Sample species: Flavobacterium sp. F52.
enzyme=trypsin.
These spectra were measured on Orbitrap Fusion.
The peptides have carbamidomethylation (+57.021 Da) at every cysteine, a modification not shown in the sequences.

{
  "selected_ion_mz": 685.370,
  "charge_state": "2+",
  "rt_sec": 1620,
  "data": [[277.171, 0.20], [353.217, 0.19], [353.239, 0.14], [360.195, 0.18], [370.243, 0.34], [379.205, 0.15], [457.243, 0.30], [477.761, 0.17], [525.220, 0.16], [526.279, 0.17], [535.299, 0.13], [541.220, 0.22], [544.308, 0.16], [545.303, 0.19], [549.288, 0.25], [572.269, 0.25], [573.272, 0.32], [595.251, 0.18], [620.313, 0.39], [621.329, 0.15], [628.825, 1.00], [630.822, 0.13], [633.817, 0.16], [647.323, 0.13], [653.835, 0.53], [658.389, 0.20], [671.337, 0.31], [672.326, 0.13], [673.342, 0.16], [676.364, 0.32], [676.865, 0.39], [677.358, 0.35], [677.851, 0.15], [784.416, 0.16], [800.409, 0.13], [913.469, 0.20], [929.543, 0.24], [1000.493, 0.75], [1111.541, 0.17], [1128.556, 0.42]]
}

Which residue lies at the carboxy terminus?
That is lysine (K).

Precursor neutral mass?
By the relation M = (m/z − 1.00728) × 2, M is 1368.725 Da.

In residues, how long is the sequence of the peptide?
11 residues in total.

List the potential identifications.
IKQSEIVDFYK (almost certain, 99%)

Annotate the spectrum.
{"y3": 457.243, "y4": 572.269, "y5": 671.337, "y6": 784.416, "y7": 913.469, "y8": 1000.493, "y9": 1128.556, "y10(2+)": 628.825, "b3": 370.243, "y10-NH3(2+)": 620.313, "b3-NH3": 353.217, "prec-H2O(2+)": 676.364, "prec-H2O(2+) 13C": 676.865}

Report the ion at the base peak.
m/z 628.825 represents y10(2+), namely the last 10 residues (KQSEIVDFYK), charge 2+.

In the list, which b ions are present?
b3.

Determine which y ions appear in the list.
y3, y4, y5, y6, y7, y8, y9 and y10.